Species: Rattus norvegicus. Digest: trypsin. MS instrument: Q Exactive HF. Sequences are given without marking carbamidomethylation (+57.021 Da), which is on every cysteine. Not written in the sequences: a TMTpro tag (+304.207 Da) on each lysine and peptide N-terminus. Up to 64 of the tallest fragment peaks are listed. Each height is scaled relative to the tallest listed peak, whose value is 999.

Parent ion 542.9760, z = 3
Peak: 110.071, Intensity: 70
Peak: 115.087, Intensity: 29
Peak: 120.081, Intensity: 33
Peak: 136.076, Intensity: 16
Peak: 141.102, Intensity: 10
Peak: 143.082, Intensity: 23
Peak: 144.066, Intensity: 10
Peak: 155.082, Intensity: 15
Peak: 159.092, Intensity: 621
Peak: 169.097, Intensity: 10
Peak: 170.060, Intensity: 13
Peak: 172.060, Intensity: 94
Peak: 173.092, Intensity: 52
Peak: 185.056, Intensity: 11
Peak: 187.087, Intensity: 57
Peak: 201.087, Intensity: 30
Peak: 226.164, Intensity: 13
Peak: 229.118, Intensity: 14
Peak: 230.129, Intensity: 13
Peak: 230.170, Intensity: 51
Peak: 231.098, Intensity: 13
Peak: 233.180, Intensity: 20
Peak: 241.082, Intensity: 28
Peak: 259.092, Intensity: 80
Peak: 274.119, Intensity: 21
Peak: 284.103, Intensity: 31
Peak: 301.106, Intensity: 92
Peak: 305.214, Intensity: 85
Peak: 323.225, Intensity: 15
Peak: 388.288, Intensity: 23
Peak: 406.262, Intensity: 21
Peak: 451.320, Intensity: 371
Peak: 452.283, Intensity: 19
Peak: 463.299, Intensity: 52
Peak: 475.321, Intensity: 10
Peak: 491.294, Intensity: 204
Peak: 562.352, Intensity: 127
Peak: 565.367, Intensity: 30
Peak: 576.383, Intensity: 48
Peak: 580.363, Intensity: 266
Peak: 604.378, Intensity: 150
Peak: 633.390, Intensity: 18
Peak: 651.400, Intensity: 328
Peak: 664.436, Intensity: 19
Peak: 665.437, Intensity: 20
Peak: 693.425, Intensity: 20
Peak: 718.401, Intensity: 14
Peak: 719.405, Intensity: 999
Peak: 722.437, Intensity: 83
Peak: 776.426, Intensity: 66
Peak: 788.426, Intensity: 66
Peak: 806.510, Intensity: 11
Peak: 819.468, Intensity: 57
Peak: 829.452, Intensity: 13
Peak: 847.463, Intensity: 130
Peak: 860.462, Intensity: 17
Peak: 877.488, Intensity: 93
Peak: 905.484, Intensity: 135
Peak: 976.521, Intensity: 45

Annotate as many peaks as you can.
115.09 internal AA-CO; 143.08 internal AA; 159.09 immonium W; 173.09 internal AE-CO; 201.09 internal AE; 226.16 y1++; 229.12 internal LD; 305.21 cleaved tag; 451.32 y1; 463.30 a1; 491.29 b1; 562.35 y2-H2O; 576.38 a2; 580.36 y2; 604.38 b2; 633.39 y3-H2O; 651.40 y3; 719.41 b3; 722.44 y4; 877.49 a4; 905.48 b4; 976.52 b5

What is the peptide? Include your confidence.
* WLDWAAEK [secure]

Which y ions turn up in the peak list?
y1, y2, y3 and y4.

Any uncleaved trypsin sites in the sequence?
No, none.